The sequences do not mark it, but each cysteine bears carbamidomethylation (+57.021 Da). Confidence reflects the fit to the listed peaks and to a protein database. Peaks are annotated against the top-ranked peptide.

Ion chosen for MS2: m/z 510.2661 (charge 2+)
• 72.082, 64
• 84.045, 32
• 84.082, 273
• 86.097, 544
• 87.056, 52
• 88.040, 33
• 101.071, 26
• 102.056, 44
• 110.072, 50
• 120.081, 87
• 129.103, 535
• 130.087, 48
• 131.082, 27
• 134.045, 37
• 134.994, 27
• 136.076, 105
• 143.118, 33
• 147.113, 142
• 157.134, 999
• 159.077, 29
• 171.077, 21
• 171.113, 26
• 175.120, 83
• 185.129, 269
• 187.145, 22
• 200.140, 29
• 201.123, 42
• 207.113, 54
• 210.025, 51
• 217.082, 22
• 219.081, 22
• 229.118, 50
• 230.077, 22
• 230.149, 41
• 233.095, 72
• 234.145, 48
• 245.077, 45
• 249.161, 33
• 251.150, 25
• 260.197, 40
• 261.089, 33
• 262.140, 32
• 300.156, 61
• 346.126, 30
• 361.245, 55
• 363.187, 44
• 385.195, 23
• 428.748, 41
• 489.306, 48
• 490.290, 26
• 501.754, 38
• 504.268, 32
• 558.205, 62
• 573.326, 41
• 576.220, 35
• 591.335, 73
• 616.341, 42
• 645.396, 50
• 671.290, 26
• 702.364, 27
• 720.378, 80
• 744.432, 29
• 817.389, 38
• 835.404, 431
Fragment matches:
| m/z | ion |
|---|---|
| 147.113 | y1 +K |
| 260.197 | y2 +I |
| 361.245 | y3 +T |
| 490.290 | y4 +E |
| 591.335 | y5 +T |
| 720.378 | y6 +E |
| 835.404 | y7 +D |
| 185.129 | b2 +AL |
| 300.156 | b3 +D |
| 129.103 | y1-H2O |
| 130.087 | y1-NH3 |
| 573.326 | y5-H2O |
| 702.364 | y6-H2O |
| 817.389 | y7-H2O |
| 157.134 | a2 |
| 501.754 | p-NH3 2+ |
| 201.123 | internal LD-CO |
| 217.082 | internal DE-CO |
| 229.118 | internal LD |
| 245.077 | internal DE |
| 346.126 | internal DET |
| 84.045 | imm. E-H2O |
| 84.082 | imm. K-NH3 |
| 86.097 | imm. L/I |
| 88.040 | imm. D |
| 102.056 | imm. E |
Assignment: ALDETETIK [99%]
Molecular formula: C43H74N10O18
Monoisotopic mass: 1018.5183 Da
Precursor error: -0.6 ppm
Share of listed intensity explained: 72%
Bonds covered: 7 of 8

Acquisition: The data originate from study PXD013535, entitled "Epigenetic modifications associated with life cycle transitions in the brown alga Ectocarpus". Derived from Ectocarpus siliculosus. Conditions of this sample: strain: Ec32; material: histones from isolated nuclei; extract: acid-extracted histones, SDS-PAGE gel band, protease digest. Protease used: trypsin. Fragmentation: HCD; instrument: Q Exactive HF-X.